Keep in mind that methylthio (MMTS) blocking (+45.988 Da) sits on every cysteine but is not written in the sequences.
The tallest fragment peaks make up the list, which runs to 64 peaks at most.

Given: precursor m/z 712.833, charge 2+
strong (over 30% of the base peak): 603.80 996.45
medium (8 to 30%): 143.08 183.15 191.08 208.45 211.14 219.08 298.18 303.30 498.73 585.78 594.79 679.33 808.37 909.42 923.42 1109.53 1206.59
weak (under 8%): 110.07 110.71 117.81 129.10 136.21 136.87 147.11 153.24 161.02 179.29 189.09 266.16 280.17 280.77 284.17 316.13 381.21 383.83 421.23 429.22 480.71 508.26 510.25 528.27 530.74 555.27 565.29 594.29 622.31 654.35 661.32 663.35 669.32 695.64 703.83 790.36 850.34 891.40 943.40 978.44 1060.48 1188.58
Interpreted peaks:
110.07	H immonium
129.10	y1-H2O
147.11	y1
183.15	internal-PL-CO
189.09	internal-ST
191.08	a2
211.14	internal-PL
219.08	b2
266.16	y2-H2O
280.17	internal-PLS-H2O
284.17	y2
298.18	internal-PLS
316.13	b3
421.23	y3
429.22	b4
498.73	y10²⁺
508.26	y4
528.27	internal-PLSTE
555.27	y11²⁺
565.29	y5
594.79	y12-H2O²⁺
603.80	y12²⁺
622.31	y6
661.32	y7-H2O
669.32	y13²⁺
679.33	y7
703.83	precursor-H2O²⁺
790.36	y8-H2O
808.37	y8
891.40	y9-H2O
909.42	y9
978.44	y10-H2O
996.45	y10
1109.53	y11
1188.58	y12-H2O
1206.59	y12
Proposed sequence: SMPLSTEGGGSHHK (confident)
Modified residues: none; Calculated mass: 1423.6514 Da; Share of listed intensity explained: 80%; Bonds covered: 13 of 13; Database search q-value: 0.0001; Protein match: Heterogeneous nuclear ribonucleoprotein L-like (Hnrnpll, Q921F4); Stretches of unproven order: none

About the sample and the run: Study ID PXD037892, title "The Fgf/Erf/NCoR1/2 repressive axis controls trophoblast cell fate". This sample is of Mus musculus origin. Experimental condition: strain: TSGFP trophoblast stem cell line; material: trophoblast stem cells; genotype: Tbl1x-3xFlag overexpression; treatment: PD0325901; dose: 3 µM; extract: anti-FLAG co-immunoprecipitation of nuclear extract, on-bead digest; method: Q Exactive HF. Digestion enzyme: trypsin. Fragmentation method: HCD.